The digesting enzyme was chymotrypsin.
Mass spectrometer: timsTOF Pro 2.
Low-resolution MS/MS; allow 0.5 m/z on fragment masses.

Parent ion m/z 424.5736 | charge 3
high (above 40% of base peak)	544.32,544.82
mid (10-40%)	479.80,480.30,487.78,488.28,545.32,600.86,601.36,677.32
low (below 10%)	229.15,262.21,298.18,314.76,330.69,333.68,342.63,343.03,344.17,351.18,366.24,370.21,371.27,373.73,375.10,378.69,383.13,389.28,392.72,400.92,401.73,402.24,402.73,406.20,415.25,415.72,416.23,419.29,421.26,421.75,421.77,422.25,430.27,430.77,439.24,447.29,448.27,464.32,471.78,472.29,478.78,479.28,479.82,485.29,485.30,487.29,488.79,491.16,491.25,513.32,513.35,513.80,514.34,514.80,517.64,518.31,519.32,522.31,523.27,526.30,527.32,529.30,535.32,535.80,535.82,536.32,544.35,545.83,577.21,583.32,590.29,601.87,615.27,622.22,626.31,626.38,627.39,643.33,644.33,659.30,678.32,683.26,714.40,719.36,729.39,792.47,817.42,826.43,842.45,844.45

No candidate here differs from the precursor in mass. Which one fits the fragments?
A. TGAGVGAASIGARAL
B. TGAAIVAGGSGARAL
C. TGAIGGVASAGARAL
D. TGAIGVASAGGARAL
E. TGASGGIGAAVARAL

It's E: TGASGGIGAAVARAL. Ion types: b and y; matched: 8 for A, 5 for B, 7 for C, 7 for D and 11 for E.

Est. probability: 0.99
Identified fragments:
y5: 529.30
b7: 544.32
b8: 601.36
b11: 842.45
b13^2: 535.32